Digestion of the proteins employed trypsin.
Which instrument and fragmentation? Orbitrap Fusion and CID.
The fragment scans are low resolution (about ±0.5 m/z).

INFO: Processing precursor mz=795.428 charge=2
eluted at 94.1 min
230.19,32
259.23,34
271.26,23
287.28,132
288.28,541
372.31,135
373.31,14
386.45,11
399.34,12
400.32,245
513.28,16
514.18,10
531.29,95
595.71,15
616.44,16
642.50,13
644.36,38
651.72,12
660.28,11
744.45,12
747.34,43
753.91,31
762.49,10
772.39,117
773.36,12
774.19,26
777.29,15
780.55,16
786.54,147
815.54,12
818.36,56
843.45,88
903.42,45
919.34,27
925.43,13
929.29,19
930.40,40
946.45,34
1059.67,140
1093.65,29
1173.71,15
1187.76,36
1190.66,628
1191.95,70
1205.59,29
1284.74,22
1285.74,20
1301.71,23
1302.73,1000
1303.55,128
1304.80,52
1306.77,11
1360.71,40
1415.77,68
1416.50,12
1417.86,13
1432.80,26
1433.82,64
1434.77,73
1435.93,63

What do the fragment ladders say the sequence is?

Given a precursor m/z of 795.428 and a charge of 2+, the neutral mass equals 1588.841 Da.

y ions, from the C-terminus, starting at water plus a proton (19.018):
y2 288.28: +269.26 = possibly L/I + R
y4 531.29: +243.01 = possibly D + Q, or E + N, or G + W, or R + S
y6 747.34: +216.05 = possibly D + T, or E + S
y7 818.36: +71.02 = A
y8 946.45: +128.09 = Q
y9 1093.65: +147.20 = F
y10 1190.66: +97.01 = P
End of the y ladder to MH+: 399.19 = possibly A + V, or G + L/I, after taking off the terminal +229.16

From the N-terminus, the b series, with one proton (1.007) as its origin:
b1 287.28: +286.27 = G with the terminal +229.16
b2 400.32: +113.04 = L/I
b4 644.36: +244.04 = possibly D + E, or F + P, or L/I + M, or M(+15.99) + P
b5 772.39: +128.03 = Q
b6 843.45: +71.06 = A
b7 930.40: +86.95 = S
b8 1059.67: +129.27 = E
b9 1187.76: +128.09 = Q
b10 1302.73: +114.97 = D
b11 1415.77: +113.04 = L/I
Step from the last b ion to MH+ less water: 156.07 = R

The match is [TMT6plex]-GLPFQASEQDIR (calculated mass 1588.841 Da). Caveat: nothing in these steps tells L from I.

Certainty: 99%
Explained peaks: 288.28 is y2, 531.29 is y4, 747.34 is y6, 818.36 is y7, 946.45 is y8, 1093.65 is y9, 1190.66 is y10, 287.28 is b1, 400.32 is b2, 644.36 is b4, 772.39 is b5, 843.45 is b6, 930.40 is b7, 1059.67 is b8, 1187.76 is b9, 1302.73 is b10, 1415.77 is b11, 271.26 is y2-NH3, 1284.74 is b10-H2O, 259.23 is a1, 372.31 is a2, 786.54 is prec-H2O++, 773.36 is b5 13C